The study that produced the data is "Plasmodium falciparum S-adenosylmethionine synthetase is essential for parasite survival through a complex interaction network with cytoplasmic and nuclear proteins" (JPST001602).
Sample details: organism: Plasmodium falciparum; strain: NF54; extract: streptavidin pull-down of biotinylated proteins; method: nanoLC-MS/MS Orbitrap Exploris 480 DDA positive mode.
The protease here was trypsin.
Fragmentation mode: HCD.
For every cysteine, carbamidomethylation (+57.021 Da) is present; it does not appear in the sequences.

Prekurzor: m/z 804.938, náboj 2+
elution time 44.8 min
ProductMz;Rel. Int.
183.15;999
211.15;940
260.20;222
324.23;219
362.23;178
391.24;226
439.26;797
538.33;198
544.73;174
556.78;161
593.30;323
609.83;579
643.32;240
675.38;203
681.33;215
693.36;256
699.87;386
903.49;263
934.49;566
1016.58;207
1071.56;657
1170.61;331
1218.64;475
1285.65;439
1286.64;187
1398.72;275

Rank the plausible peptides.
PLIDVHDLISDMIK
Match probability: 99%

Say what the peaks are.
183.15: a2
211.15: b2
439.26: b4
1071.56: y9
609.83: b11^2+
934.49: y8
1218.64: b11
1285.65: y11
699.87: y12^2+
1170.61: y10
593.30: y5
1398.72: y12
903.49: b8
643.32: y11^2+
391.24: y3
260.20: y2
324.23: b3
1016.58: b9
675.38: b6
538.33: b5

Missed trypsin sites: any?
None were missed.

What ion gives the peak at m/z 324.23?
The peak at m/z 324.23 comes from b3, that is, the first 3 residues (PLI), charge 1+.